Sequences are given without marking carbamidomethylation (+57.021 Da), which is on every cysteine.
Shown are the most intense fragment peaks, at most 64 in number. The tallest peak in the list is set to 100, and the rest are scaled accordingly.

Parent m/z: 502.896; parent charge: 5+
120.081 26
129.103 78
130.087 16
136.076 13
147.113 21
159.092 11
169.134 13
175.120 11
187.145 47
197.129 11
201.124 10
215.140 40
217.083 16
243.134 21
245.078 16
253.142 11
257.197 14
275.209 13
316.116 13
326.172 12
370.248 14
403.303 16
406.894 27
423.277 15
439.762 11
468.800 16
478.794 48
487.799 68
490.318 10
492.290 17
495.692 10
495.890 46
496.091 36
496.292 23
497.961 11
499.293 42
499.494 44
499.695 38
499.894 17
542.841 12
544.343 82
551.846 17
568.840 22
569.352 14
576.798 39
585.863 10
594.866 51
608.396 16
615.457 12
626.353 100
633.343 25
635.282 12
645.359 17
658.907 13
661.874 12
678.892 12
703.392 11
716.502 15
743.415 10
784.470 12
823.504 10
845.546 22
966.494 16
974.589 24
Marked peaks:
129.10	y_1-H2O
130.09	y_1-NH3
147.11	y_1
169.13	internal-PV-CO
187.15	internal-TL-CO
197.13	internal-PV
215.14	internal-TL
217.08	internal-ED-CO
243.13	internal-EI
245.08	internal-ED
257.20	y_2-H2O
275.21	y_2
316.12	internal-AED
326.17	internal-PVE
370.25	b_3
403.30	y_3
423.28	y_7²⁺
468.80	b_8²⁺
478.79	y_8-H2O²⁺
487.80	y_8²⁺
499.29	p-H2O⁵⁺
499.49	p-NH3⁵⁺
499.70	p-NH3⁵⁺ M+1
499.89	p-NH3⁵⁺ M+2
544.34	y_9²⁺
568.84	b_10²⁺
585.86	y_10-H2O²⁺
594.87	y_10²⁺
615.46	y_5
626.35	b_11²⁺
661.87	b_12²⁺
678.89	y_12-H2O²⁺
703.39	b_19³⁺
716.50	y_6
743.42	y_13-H2O²⁺
823.50	b_7
845.55	y_7
974.59	y_8
First choice: KLQKPVEIAEDATLEETLVKKK - 99%
Formula: C112H196N28O36
Calculated mass: 2509.4367 Da
Explained intensity: 69%
Neutral mass: 2509.444 Da
Stretches of unproven order: K1-Q3, K4-E7, A9-E10, L18-V19

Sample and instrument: The sample analysed here came from Homo sapiens. For digestion, trypsin was used. Fragmented by HCD.